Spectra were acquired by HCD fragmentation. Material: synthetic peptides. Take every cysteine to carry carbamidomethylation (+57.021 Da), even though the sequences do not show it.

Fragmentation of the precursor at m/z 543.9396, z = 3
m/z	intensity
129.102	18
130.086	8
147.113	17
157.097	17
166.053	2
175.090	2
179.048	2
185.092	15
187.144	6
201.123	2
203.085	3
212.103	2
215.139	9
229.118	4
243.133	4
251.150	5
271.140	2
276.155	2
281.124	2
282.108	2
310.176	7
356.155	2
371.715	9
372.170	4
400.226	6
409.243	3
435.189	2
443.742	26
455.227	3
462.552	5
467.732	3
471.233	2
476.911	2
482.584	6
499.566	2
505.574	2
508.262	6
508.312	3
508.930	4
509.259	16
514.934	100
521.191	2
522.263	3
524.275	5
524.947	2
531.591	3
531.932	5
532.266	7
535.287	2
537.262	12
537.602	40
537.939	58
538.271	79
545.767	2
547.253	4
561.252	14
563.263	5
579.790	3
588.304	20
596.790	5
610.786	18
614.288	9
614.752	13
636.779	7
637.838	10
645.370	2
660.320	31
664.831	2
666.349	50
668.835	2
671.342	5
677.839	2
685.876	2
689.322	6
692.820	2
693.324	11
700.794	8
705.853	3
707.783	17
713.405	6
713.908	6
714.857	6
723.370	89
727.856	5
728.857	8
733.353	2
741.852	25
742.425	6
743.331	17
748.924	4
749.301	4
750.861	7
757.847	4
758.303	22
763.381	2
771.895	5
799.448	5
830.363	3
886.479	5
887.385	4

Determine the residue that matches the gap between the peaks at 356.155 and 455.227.
The peaks are 99.072 apart, matching valine (V) with residue mass 99.068.

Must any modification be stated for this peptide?
Modifications to report: none.

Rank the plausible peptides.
{"SPNGVQLERSNTAEK": "90%"}

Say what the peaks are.
y1-18	129.102
y1-17	130.086
y1	147.113
a2	157.097
b2	185.092
a3	271.140
y2	276.155
b3-18	281.124
b3-17	282.108
b4	356.155
b5	455.227
y8^2+	467.732
y13^3+	482.584
y14^3+	514.934
y9^2+	524.275
p-18^3+	537.939
p-17^3+	538.271
y10-17^2+	579.790
y10^2+	588.304
y11^2+	637.838
y12^2+	666.349
b13-18^2+	668.835
b13^2+	677.839
y13-17^2+	714.857
y13^2+	723.370
b14-18^2+	733.353
y14-17^2+	763.381
y14^2+	771.895